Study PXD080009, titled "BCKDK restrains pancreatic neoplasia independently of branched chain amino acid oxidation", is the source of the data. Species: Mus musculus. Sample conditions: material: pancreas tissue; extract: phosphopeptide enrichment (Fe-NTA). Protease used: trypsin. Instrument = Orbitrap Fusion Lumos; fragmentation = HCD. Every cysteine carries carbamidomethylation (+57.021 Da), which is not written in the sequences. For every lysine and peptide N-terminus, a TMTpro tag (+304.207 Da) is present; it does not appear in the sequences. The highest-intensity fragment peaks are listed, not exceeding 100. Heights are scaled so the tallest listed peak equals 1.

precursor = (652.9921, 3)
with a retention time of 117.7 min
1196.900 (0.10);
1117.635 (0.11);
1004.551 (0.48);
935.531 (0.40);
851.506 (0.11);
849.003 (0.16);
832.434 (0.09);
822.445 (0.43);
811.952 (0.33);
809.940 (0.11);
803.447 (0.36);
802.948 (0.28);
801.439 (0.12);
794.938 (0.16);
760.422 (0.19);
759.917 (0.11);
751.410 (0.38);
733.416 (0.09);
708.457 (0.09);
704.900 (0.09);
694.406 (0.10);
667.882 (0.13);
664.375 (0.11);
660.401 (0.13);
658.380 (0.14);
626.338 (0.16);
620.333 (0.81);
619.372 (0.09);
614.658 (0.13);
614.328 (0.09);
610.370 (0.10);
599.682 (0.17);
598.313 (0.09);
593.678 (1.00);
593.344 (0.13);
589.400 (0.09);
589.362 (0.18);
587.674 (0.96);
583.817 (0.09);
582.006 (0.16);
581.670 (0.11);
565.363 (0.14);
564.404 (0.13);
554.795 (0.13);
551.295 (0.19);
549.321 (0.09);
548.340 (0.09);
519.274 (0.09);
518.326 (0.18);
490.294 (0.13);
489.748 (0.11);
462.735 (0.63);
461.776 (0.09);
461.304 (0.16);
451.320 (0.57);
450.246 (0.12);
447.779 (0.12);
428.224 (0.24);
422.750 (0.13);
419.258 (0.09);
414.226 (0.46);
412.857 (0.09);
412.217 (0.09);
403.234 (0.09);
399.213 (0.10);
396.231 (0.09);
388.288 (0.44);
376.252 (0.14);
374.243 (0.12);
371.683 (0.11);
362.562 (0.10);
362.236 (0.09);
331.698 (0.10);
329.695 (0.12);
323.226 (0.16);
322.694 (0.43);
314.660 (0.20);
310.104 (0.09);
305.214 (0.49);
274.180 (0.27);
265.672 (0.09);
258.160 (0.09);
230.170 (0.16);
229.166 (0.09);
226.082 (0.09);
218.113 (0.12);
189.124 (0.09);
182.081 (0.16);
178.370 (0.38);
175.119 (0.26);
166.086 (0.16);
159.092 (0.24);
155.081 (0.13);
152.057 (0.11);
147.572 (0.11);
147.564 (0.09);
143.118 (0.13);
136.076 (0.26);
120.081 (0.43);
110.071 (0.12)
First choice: RS[Phospho]NLS[Phospho]LASLTFQR
How sure: confident, 99%
Also possible: n/a
Modified residues: phosphorylation on S2 and phosphorylation on S5 | Elemental formula: C72[13C]7H136N22[15N]2O29P2 | Share of listed intensity explained: 32% | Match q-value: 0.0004 | Protein: Myc target protein 1 (Myct1, Q8R411)
Peaks accounted for: imm(F) 120.081 | y(1) 175.119 | b(2)-H3PO4++ 265.672 | intact tag 305.214 | b(2)++ 314.660 | b(3)-H3PO4++ 322.694 | b(3)++ 371.683 | b(4)++ 428.224 | y(3) 450.246 | b(5)-H3PO4++ 462.735 | b(6)-H3PO4++ 519.274 | y(4) 551.295 | b(7)-H3PO4++ 554.795 | b(8)-H3PO4++ 598.313 | precursor-H3PO4+++ 620.333 | y(5) 664.375 | y(6) 751.410 | y(7) 822.445 | y(8) 935.531 | y(9)-H3PO4 1004.551 | y(10)-H3PO4 1117.635